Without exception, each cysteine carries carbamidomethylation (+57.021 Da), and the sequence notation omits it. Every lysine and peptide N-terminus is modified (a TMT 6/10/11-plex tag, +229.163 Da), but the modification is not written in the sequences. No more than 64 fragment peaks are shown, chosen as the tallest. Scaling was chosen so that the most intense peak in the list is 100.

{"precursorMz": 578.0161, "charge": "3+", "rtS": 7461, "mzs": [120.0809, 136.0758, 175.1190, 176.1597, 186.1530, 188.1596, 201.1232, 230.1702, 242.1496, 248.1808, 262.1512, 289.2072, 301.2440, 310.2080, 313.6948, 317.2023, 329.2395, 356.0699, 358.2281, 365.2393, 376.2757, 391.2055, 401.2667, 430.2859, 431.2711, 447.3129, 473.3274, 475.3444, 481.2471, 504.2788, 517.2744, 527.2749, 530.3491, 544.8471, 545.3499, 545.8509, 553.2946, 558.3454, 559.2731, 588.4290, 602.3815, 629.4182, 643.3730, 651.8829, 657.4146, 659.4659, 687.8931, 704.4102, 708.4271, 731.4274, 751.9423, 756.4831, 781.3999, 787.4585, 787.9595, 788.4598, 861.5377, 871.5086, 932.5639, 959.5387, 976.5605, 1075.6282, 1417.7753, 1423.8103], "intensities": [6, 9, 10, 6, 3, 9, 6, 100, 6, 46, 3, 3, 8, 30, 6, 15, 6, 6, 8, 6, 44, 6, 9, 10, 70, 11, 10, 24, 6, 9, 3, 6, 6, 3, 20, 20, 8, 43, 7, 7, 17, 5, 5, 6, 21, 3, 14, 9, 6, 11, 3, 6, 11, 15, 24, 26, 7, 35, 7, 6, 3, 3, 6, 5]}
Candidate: SLQVVDLESRK
Certainty: near certain
Could also be: none found
Formula: C70[13C]8H136N18[15N]2O23
Error: -1.8 ppm
Neutral mass: 1731.026 Da
Residues the ladder does not order: L7-E8, S9-R10
Annotated peaks: 230.1702 (intact tag) | 242.1496 (int LQ) | 289.2072 (a1) | 310.2080 (y3 2+) | 317.2023 (b1) | 376.2757 (y1) | 430.2859 (b2) | 431.2711 (y5 2+) | 530.3491 (a3) | 558.3454 (b3) | 602.3815 (y3-NH3) | 629.4182 (a4) | 643.3730 (y9-NH3 2+) | 651.8829 (y9 2+) | 657.4146 (b4) | 708.4271 (y10 2+) | 731.4274 (y4-NH3) | 756.4831 (b5) | 861.5377 (y5) | 871.5086 (b6) | 959.5387 (y6-NH3) | 976.5605 (y6) | 1075.6282 (y7)

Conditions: The sample is from Homo sapiens. Conditions of this sample: material: lung tissue; clinical group: never-smoker lung adenocarcinoma without EGFR or ALK alteration; extract: tryptic peptides, high-pH reversed-phase fraction, global proteome; fraction: 4. Proteins were proteolysed with trypsin. The peptide ions were fragmented by HCD; the mass spectrometer was Q Exactive.